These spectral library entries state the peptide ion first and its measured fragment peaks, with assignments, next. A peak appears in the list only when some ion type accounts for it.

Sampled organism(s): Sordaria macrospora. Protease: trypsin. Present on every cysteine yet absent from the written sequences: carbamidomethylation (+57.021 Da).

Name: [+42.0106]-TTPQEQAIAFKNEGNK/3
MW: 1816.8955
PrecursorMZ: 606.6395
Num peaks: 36
129.102 382 y1-H2O
130.086 105 y1-NH3
147.113 111 y1
181.097 92 internal-TP-H2O
198.124 58 internal-PQ-CO
199.108 116 internal-TP
226.118 415 internal-PQ
227.102 458 b2-H2O
258.109 68 internal-QE
318.177 185 y3
355.160 260 internal-PQE
418.717 90 y7++
447.219 86 y4
454.234 129 y8++
483.219 153 internal-PQEQ
525.270 413 y14+++
554.257 386 internal-PQEQA
561.262 442 y5
667.340 176 internal-PQEQAI
674.841 206 y12++
689.357 356 y6
729.866 113 y13-H2O++
730.356 150 y13-NH3++
738.877 184 y13++
778.894 70 y14-NH3++
787.402 499 y14++
819.392 89 y7-NH3
836.426 511 y7
889.446 52 y8-H2O
890.436 187 y8-NH3
907.463 999 y8
1020.549 274 y9
1091.579 273 y10
1202.611 89 y11-NH3
1330.665 146 y12-H2O
1348.693 228 y12
Posterior probability: 99%